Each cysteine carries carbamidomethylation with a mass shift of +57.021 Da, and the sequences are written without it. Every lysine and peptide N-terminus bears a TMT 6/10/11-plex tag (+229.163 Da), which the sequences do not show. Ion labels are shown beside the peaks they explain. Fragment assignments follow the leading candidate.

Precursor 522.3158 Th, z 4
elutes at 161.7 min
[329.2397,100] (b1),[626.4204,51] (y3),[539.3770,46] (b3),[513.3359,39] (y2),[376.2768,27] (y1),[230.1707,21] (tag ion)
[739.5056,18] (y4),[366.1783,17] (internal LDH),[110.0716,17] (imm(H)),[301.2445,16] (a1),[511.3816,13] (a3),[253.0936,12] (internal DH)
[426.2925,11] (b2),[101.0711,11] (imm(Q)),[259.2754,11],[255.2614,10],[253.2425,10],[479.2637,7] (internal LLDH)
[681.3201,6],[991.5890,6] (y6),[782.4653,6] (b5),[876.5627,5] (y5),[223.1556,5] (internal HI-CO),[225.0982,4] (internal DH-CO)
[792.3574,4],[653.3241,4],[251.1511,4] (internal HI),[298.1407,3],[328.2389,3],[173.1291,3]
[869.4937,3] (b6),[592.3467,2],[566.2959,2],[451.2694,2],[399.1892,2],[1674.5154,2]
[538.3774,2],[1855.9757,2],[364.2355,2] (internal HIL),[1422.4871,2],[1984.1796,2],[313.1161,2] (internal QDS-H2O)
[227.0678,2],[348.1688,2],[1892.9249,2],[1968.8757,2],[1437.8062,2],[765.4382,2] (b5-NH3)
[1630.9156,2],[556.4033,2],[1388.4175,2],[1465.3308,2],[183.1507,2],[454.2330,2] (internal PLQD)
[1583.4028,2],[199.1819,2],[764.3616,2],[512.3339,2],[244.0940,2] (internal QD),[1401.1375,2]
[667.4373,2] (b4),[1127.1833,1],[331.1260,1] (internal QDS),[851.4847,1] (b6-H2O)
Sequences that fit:
1. VPLQDSLLDHILHK	0.99
Mods: only the fixed ones | Elemental formula: C90[13C]8H162N22[15N]2O25 | Calculated mass: 2085.2352 Da | Bond coverage: 12 of 13 | Precursor neutral mass: 2085.234 Da

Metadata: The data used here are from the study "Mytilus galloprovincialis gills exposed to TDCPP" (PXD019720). Sample from Mytilus galloprovincialis. Gill proteins extracted in urea/thiourea/CHAPS, pooled (4 gills), acetone-precipitated, reduced, alkylated, trypsin-digested, TMT6plex-labelled, high-pH reversed-phase fractionated (8 fractions); nanoLC-MS/MS on an LTQ Orbitrap Elite. Conditions of this sample: run type: fraction series; material: gills; mixed conditions: control, solvent control (acetone) and TDCPP 10 µg/L at 7 and 28 days; extract: high pH reversed-phase peptide fraction; fraction: fraction 7. The peptides result from digestion with trypsin. Instrument: LTQ Orbitrap Elite.